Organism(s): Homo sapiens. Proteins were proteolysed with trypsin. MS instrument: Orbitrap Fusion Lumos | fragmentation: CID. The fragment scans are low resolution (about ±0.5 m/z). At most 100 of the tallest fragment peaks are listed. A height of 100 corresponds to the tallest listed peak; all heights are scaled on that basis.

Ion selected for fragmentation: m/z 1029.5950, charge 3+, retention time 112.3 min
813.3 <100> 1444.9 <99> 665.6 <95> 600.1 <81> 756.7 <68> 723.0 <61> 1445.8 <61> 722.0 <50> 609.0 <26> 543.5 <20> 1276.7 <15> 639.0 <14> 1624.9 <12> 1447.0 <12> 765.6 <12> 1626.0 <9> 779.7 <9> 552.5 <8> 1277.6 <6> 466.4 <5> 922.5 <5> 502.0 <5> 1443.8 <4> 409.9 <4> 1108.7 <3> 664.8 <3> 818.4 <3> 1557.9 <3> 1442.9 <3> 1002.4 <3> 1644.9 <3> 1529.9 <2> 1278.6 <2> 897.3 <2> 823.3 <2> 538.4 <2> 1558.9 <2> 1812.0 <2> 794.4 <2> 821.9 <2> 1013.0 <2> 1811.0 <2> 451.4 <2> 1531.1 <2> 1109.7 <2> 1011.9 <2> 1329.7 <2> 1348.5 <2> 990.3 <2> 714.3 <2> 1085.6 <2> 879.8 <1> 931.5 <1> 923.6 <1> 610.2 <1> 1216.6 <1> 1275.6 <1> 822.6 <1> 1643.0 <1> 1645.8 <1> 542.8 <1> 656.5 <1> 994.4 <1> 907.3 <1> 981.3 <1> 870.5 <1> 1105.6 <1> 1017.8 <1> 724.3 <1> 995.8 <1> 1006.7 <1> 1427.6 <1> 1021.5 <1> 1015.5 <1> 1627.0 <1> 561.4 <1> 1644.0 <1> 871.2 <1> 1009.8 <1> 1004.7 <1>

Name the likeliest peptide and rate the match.
[TMTpro]-NAAQELATLLLSLPAPASVQQQSK[TMTpro]
How sure: 99%
Could also be: n/a

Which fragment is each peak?
b5(2+) = 409.9; b6(2+) = 466.4; b7(2+) = 502.0; y2 = 538.4; b3-H2O or b8-H2O(2+) = 543.5; b8(2+) = 552.5; b9(2+) = 609.0; y9(2+) = 639.0; b10(2+) = 665.6; b11(2+) = 722.0; y11(2+) = 723.0; b12-H2O(2+) = 756.7; b12(2+) = 765.6; y12(2+) = 779.7; b13-H2O(2+) = 813.3; b5 = 818.4; y13(2+) = 823.3; b15-H2O(2+) = 897.3; y5 = 922.5; y5 M+1 = 923.6; b7 = 1002.4; y7 = 1108.7; y7 M+1 = 1109.7; y9 = 1276.7; y9 M+1 = 1277.6; b11 = 1442.9; y11 = 1444.9; y11 M+1 = 1445.8; b12 = 1529.9; b12 M+1 = 1531.1; y12 = 1557.9; y12 M+1 = 1558.9; b13-H2O = 1624.9; b13-H2O M+1 = 1626.0; y13 = 1644.9; y13 M+1 = 1645.8

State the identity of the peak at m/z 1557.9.
The annotation at m/z 1557.9 is y12, which stands for the last 12 residues (LPAPASVQQQSK), charge 1+.

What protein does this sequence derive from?
E3 ubiquitin-protein ligase UBR4 (UBR4, Q5T4S7), residues 2503 to 2526.

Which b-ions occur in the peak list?
b5, b6, b7, b8, b9, b10, b11 and b12.

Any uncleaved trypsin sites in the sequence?
Missed cleavages: none.